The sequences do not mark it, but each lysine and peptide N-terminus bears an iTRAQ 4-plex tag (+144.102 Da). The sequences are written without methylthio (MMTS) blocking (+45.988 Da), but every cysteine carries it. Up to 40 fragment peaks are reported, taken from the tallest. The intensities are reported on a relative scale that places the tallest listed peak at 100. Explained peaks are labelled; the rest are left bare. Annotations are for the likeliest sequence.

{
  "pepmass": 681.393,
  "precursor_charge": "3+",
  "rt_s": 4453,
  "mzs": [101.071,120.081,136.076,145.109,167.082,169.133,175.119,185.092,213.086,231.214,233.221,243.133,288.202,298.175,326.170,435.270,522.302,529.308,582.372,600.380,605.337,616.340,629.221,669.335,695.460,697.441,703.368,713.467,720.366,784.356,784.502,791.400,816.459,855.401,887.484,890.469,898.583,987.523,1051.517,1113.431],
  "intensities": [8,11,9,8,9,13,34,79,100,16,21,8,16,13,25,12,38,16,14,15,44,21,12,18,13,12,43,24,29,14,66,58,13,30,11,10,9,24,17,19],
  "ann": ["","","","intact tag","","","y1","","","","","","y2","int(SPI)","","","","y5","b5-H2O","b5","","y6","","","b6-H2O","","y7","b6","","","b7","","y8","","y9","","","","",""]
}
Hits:
1) LALGTLALEEALSSGSPIR (confident, 99%)
Molecular formula: C87[13C]3H156N23[15N]O29 | Calculated mass: 2041.1541 Da | Intensity explained: 32% | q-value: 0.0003

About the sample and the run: Species in the dataset: Triticum aestivum and Triticum turgidum subsp. durum. The sample: material: wholemeal flour (grain); extract: total extractable protein (50% 1-propanol, Tris-HCl, DTT), tryptic peptides; itraq mix: control cultivar (114, 116) and ATI-silenced line (115, 117). Digestion was done with trypsin. The experiment used Q Exactive HF as its mass spectrometer.